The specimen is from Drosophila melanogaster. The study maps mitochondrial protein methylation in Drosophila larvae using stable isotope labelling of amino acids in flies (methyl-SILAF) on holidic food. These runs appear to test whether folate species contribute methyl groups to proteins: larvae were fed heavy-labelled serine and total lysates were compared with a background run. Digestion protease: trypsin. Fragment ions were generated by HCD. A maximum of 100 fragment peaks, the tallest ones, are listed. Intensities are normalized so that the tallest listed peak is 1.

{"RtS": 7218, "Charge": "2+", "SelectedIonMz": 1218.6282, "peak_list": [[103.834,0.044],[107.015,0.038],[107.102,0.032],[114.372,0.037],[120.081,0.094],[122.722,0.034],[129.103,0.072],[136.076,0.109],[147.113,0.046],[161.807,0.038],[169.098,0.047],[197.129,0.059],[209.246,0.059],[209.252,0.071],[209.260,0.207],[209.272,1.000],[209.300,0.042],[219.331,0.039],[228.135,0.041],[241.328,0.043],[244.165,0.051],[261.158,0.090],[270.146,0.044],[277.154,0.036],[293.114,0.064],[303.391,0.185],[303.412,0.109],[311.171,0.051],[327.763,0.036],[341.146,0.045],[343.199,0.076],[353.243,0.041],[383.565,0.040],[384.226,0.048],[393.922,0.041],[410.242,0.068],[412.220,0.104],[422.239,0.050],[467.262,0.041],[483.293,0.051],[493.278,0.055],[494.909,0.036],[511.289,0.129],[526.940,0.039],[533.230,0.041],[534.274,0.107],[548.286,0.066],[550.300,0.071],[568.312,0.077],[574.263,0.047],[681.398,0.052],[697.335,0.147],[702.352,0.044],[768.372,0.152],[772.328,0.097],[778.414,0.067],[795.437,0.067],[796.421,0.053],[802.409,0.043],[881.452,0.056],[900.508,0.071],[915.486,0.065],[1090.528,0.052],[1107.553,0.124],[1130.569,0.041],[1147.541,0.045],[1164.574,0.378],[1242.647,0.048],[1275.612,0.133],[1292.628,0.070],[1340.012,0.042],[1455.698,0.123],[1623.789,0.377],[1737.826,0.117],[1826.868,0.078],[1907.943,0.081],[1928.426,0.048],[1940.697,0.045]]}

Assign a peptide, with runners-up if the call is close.
AGLTSVGLNPAYQGPEIAYC(cam)LNK
Estimated confidence: 90%

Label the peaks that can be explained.
y1-H2O 129.103, Y immonium 136.076, y1 147.113, int(PA) 169.098, int(LN) 228.135, y2 261.158, b4 343.199, int(VGLN) 384.226, b5-H2O 412.220, b6-H2O 511.289, y4 534.274, b7-H2O 568.312, b8-H2O 681.398, y5 697.335, y6 768.372, b9-H2O 795.437, b9-NH3 796.421, y7 881.452, y9-NH3 1090.528, y9 1107.553, y10-NH3 1147.541, y10 1164.574, y11-NH3 1275.612, y11 1292.628, y12 1455.698, y14 1623.789, y15 1737.826, y17 1907.943

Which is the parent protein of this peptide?
Medium-chain acyl-CoA ligase ACSF2, mitochondrial (Acsf2, Q9VMR6), residues 122 to 144.

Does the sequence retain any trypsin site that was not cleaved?
None present.

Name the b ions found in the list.
b4.